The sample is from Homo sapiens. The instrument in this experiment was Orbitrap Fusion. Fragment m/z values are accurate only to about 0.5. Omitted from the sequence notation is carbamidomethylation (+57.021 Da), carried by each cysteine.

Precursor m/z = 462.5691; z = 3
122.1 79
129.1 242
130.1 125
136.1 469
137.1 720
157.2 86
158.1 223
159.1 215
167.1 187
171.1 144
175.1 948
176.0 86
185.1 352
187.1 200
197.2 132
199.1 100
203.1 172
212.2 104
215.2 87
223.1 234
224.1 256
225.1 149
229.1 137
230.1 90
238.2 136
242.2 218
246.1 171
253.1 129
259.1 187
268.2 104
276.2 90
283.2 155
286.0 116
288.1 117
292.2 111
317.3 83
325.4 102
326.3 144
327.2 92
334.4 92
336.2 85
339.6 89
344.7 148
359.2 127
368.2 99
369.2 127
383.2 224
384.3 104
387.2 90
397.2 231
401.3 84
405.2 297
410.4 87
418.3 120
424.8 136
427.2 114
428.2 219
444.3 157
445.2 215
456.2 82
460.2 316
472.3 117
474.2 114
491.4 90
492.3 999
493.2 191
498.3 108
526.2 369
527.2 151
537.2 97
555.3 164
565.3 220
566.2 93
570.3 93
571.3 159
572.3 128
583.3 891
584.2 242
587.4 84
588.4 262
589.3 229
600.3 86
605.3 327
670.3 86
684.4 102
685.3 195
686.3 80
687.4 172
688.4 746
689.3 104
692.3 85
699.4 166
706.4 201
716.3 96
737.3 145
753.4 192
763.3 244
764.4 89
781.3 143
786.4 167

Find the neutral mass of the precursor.
It comes to 1384.685 Da, via (m/z − 1.00728) × 3.

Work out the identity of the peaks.
185.1 (y1 +R(+10)), 242.2 (y2 +G), 405.2 (y3 +Y), 492.3 (y4 +S), 605.3 (y5 +L), 706.4 (y6 +T), 268.2 (b2 +R(+10)T), 397.2 (b3 +E), 526.2 (b4 +E), 583.3 (b5 +G), 781.3 (b7 +PT), 491.4 (b9++ +LS), 167.1 (y1-H2O), 224.1 (y2-H2O), 387.2 (y3-H2O), 474.2 (y4-H2O), 565.3 (b5-H2O), 136.1 (imm Y), 493.2 (y4 13C), 527.2 (b4 13C), 584.2 (b5 13C)

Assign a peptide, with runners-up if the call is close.
R(+10)TEEGPTLSYGR(+10)
Probability: 0.99
Also possible: none

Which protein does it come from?
Matrin-3 (MATR3, P43243), residues 149 to 160.

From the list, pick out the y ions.
y1, y2, y3, y4, y5 and y6.

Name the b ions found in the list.
b2, b3, b4, b5, b7 and b9.